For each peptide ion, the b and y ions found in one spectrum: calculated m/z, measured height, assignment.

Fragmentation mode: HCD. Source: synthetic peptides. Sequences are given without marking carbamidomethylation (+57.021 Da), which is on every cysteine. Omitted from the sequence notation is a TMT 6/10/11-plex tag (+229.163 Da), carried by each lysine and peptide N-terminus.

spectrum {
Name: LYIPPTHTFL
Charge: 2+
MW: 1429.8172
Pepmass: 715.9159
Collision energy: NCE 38
279.1703 | 20 <y(2)> / 343.2543 | 130 <b(1)> / 506.3176 | 420 <b(2)> / 526.3105 | 100 <b(7)^2+> / 576.8344 | 120 <b(8)^2+> /
619.4017 | 999 <b(3)> / 650.3686 | 20 <b(9)^2+> / 716.4544 | 90 <b(4)> / 812.4301 | 70 <y(7)> / 914.5549 | 180 <b(6)>
}

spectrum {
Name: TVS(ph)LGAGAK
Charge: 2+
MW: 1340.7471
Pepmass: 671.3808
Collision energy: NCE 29
331.2179 | 509 <b(1)> / 376.2757 | 539 <y(1)> / 430.2863 | 649 <b(2)> / 447.3128 | 210 <y(2)> / 504.3343 | 539 <y(3)> /
575.3714 | 320 <y(4)> / 632.3929 | 999 <y(5)> / 745.4769 | 739 <y(6)> / 767.3902 | 90 <b(5)> / 838.4273 | 170 <b(6)> /
912.4753 | 120 <y(7)> / 966.4859 | 80 <b(8)> / 1011.5437 | 50 <y(8)>
}

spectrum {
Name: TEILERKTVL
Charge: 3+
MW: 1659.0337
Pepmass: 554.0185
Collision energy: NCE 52
132.1019 | 20 <y(1)> / 231.1703 | 90 <y(2)> / 331.2179 | 240 <b(1)> / 332.2180 | 30 <y(3)> / 423.2921 | 10 <y(5)^2+> /
460.2605 | 999 <b(2)> / 486.2898 | 30 <b(6)^2+> / 487.8134 | 10 <y(6)^2+> / 544.3555 | 20 <y(7)^2+> / 573.3445 | 420 <b(3)> /
686.4286 | 150 <b(4)> / 689.4759 | 40 <y(4)> / 815.4712 | 70 <b(5)> / 971.5723 | 40 <b(6)>
}

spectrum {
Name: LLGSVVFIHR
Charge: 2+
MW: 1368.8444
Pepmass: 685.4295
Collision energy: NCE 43
175.1190 | 999 <y(1)> / 312.1779 | 220 <y(2)> / 343.2543 | 639 <b(1)> / 425.2619 | 80 <y(3)> / 456.3383 | 220 <b(2)> /
513.3598 | 140 <b(3)> / 572.3303 | 80 <y(4)> / 600.3918 | 539 <b(4)> / 699.4603 | 529 <b(5)> / 798.5287 | 719 <b(6)> /
914.5207 | 240 <y(8)> / 945.5970 | 320 <b(7)> / 1027.6047 | 350 <y(9)> / 1195.7400 | 90 <b(9)>
}

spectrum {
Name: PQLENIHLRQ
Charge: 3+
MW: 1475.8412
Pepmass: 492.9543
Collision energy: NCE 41
147.0764 | 90 <y(1)> / 277.1639 | 90 <y(4)^2+> / 303.1775 | 90 <y(2)> / 327.2230 | 20 <b(1)> / 416.2616 | 290 <y(3)> /
455.2816 | 999 <b(2)> / 553.3205 | 470 <y(4)> / 568.3656 | 430 <b(3)> / 587.8427 | 30 <b(8)^2+> / 666.4045 | 110 <y(5)> /
697.4082 | 430 <b(4)> / 780.4475 | 130 <y(6)> / 811.4511 | 380 <b(5)> / 909.4901 | 70 <y(7)> / 924.5352 | 30 <b(6)> /
1022.5742 | 30 <y(8)> / 1150.6327 | 20 <y(9)>
}

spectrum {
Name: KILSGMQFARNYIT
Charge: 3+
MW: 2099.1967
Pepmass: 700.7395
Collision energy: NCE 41
120.0655 | 70 <y(1)> / 233.1496 | 30 <y(2)> / 294.2177 | 569 <b(1)^2+> / 350.7597 | 569 <b(2)^2+> / 407.3018 | 380 <b(3)^2+> /
450.8178 | 310 <b(4)^2+> / 479.3285 | 400 <b(5)^2+> / 544.8488 | 350 <b(6)^2+> / 587.4281 | 190 <b(1)> / 608.8781 | 999 <b(7)^2+> /
666.3569 | 40 <y(5)> / 682.4122 | 360 <b(8)^2+> / 717.9308 | 240 <b(9)^2+> / 737.3940 | 120 <y(6)> / 813.5963 | 30 <b(3)> /
853.0028 | 90 <b(11)^2+> / 884.4625 | 130 <y(7)> / 934.5345 | 70 <b(12)^2+> / 957.6497 | 50 <b(5)> / 1012.5211 | 80 <y(8)> /
1088.6902 | 70 <b(6)> / 1143.5615 | 40 <y(9)> / 1200.5830 | 90 <y(10)> / 1216.7488 | 40 <b(7)> / 1287.6150 | 200 <y(11)> /
1400.6991 | 90 <y(12)> / 1513.7832 | 70 <y(13)>
}

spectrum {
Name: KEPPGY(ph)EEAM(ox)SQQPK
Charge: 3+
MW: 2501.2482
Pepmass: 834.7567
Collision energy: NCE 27
294.2177 | 80 <b(1)^2+> / 358.7390 | 779 <b(2)^2+> / 376.2757 | 100 <y(1)> / 473.3285 | 999 <y(2)> / 482.2602 | 90 <y(6)^2+> /
517.7787 | 60 <y(7)^2+> / 601.3871 | 250 <y(3)> / 670.3386 | 130 <b(7)^2+> / 716.4707 | 350 <b(2)> / 729.4457 | 120 <y(4)> /
734.8599 | 260 <b(8)^2+> / 770.3785 | 539 <b(9)^2+> / 816.4777 | 170 <y(5)> / 843.8962 | 450 <b(10)^2+> / 893.8997 | 460 <y(13)^2+> /
951.4415 | 220 <b(12)^2+> / 963.5131 | 90 <y(6)> / 1015.4708 | 859 <b(13)^2+> / 1034.5502 | 70 <y(7)> / 1786.7920 | 80 <y(13)>
}

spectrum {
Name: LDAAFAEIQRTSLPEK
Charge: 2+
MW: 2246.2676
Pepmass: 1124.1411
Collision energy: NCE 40
343.2543 | 330 <b(1)> / 376.2757 | 999 <y(1)> / 458.2812 | 969 <b(2)> / 505.3183 | 60 <y(2)> / 529.3184 | 509 <b(3)> /
600.3555 | 619 <b(4)> / 602.3711 | 959 <y(3)> / 672.8773 | 80 <b(10)^2+> / 715.4551 | 160 <y(4)> / 747.4238 | 390 <b(5)> /
766.9172 | 80 <b(12)^2+> / 802.4872 | 130 <y(5)> / 818.4610 | 280 <b(6)> / 895.5042 | 300 <y(14)^2+> / 903.5349 | 110 <y(6)> /
947.5035 | 539 <b(7)> / 1060.5876 | 200 <b(8)> / 1187.6946 | 90 <y(8)> / 1188.6462 | 100 <b(9)> / 1300.7786 | 90 <y(9)> /
1500.8583 | 60 <y(11)> / 1647.9268 | 50 <y(12)> / 1790.0010 | 110 <y(14)>
}